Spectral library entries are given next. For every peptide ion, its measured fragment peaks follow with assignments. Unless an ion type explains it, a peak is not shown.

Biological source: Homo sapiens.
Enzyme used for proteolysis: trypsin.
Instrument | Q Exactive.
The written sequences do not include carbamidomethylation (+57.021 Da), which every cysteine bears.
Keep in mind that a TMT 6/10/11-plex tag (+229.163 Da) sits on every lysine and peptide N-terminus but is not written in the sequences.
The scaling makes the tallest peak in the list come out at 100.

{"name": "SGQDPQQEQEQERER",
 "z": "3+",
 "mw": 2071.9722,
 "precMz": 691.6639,
 "mz": [112.0863,175.1187,226.1182,230.1696,230.6342,240.0973,258.1083,304.1610,317.2021,374.2221,474.2869,502.2816,617.3079,714.3564,720.3286,728.8405,842.4211],
 "height": [8,35,22,19,9,8,13,9,9,9,8,20,100,6,8,67,7],
 "ion": ["Imm-R-NH3","y1","int(PQ)","whole tag","y3^2","int(QE-H2O)","int(QE)","y2","b1","b2","a3","b3","b4","b5","y11-NH3^2","y11^2","b6"]}
Match probability: 99%